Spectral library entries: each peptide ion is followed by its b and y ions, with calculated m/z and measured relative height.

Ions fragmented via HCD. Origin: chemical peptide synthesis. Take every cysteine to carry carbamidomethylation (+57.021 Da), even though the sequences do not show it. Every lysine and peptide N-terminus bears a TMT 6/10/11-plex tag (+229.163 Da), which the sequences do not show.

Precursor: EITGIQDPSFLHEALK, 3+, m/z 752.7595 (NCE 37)
359.213 30 b1
376.276 59 y1
413.753 48 y5²⁺
470.295 6 y6²⁺
472.297 25 b2
489.360 43 y2
543.829 5 y7²⁺
560.397 90 y3
573.345 21 b3
587.345 4 y8²⁺
630.366 50 b4
635.871 38 y9²⁺
689.440 88 y4
743.450 50 b5
784.420 5 b12²⁺
826.498 57 y5
842.467 1 y13²⁺
848.941 7 b13²⁺
871.509 28 b6
884.459 4 b14²⁺
892.991 1 y14²⁺
939.582 13 y6
941.001 1 b15²⁺
949.533 1 y15²⁺
986.536 100 b7
1086.651 3 y7
1170.620 10 b9
1173.683 3 y8
1270.736 6 y9
1317.689 8 b10
1385.763 1 y10
1430.773 7 b11

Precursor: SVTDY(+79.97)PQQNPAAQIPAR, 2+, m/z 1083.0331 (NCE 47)
175.119 55 y1
246.156 7 y2
317.202 95 b1
343.209 52 y3
416.271 35 b2
456.293 14 y4
517.318 18 b3
584.352 7 y5
632.345 100 b4
655.389 9 y6
726.426 2 y7
823.478 22 y8
875.375 22 b5
937.521 5 y9
972.428 2 b6
1065.580 3 y10
1100.486 3 b7
1290.691 8 y12
1342.588 2 b9

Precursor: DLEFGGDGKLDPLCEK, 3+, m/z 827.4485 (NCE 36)
345.197 20 b1
376.276 23 y1
438.247 1 y5²⁺
458.281 8 b2
505.318 6 y2
587.324 19 b3
665.349 9 y3
689.374 10 b9²⁺
730.931 1 y8²⁺
734.392 7 b4
745.916 7 b10²⁺
759.442 27 y9²⁺
778.433 5 y4
791.414 4 b5
803.430 100 b11²⁺
816.955 1 y10²⁺
845.466 1 y11²⁺
848.435 2 b6
851.956 1 b12²⁺
873.977 4 y12²⁺
875.486 89 y5
908.498 2 b13²⁺
947.511 5 y13²⁺
963.462 25 b7
988.514 1 b14²⁺
990.513 8 y6
1012.032 3 y14²⁺
1053.035 2 b15²⁺
1068.574 5 y15²⁺
1103.597 4 y7
1605.852 4 b11

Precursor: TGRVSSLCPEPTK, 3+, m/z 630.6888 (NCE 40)
272.674 6 b3²⁺
287.692 11 y3²⁺
322.208 2 b4²⁺
331.218 3 b1
365.724 2 b5²⁺
376.276 37 y1
388.239 2 b2
400.739 2 y5²⁺
409.240 9 b6²⁺
465.782 7 b7²⁺
477.323 20 y2
480.755 1 y6²⁺
537.297 1 y7²⁺
544.340 2 b3
545.797 23 b8²⁺
574.376 100 y3
594.324 7 b9²⁺
658.845 22 b10²⁺
703.419 9 y4
707.372 2 b11²⁺
757.895 1 b12²⁺
780.424 2 y12²⁺
800.472 46 y5
817.473 6 b6
930.557 7 b7
960.502 5 y6
1073.586 7 y7
1090.588 6 b8
1316.683 8 b10

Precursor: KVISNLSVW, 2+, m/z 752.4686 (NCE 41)
205.097 16 y1
304.166 4 y2
443.810 29 b4²⁺
500.831 100 b5²⁺
557.373 30 b6²⁺
587.428 26 b1
600.889 18 b7²⁺
686.497 15 b2
799.581 10 b3
886.613 7 b4
1000.656 26 b5
1113.740 5 b6
1200.772 4 b7

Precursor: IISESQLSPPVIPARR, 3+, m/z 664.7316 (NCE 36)
175.119 31 y1
250.159 10 y4²⁺
306.701 4 y5²⁺
331.220 1 y2
343.254 18 b1
356.235 1 y6²⁺
402.257 1 y3
404.761 29 y7²⁺
453.288 100 y8²⁺
456.338 24 b2
496.804 23 y9²⁺
499.310 28 y4
543.370 14 b3
553.346 4 y10²⁺
612.394 8 y5
617.375 2 y11²⁺
660.891 11 y12²⁺
672.413 50 b4
711.462 6 y6
725.412 2 y13²⁺
759.445 32 b5
768.928 7 y14²⁺
808.515 37 y7
825.470 13 y15²⁺
887.504 77 b6
905.568 47 y8
909.538 7 b15²⁺
992.600 15 y9
1000.588 26 b7
1087.620 37 b8
1105.684 4 y10
1380.794 1 b11
1493.878 1 b12

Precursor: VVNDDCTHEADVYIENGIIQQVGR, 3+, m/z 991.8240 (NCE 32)
175.119 5 y1
232.140 5 y2
329.239 5 b1
331.209 3 y3
428.307 3 b2
459.267 4 y4
542.350 2 b3
585.774 19 b8²⁺
587.326 6 y5
650.295 38 b9²⁺
657.377 7 b4
685.814 18 b10²⁺
700.410 8 y6
743.328 100 b11²⁺
772.404 10 b5
792.862 36 b12²⁺
813.494 2 y7
870.516 9 y8
874.393 19 b13²⁺
930.935 5 b14²⁺
932.435 6 b6
984.559 15 y9
995.457 4 b15²⁺
1033.482 16 b7
1052.478 2 b16²⁺
1080.989 4 b17²⁺
1113.601 23 y10
1137.531 2 b18²⁺
1170.541 3 b8
1194.073 1 b19²⁺
1226.685 16 y11
1299.584 1 b9
1389.749 20 y12
1485.648 1 b11
1488.817 6 y13
1603.844 5 y14
1674.881 6 y15
1803.924 2 y16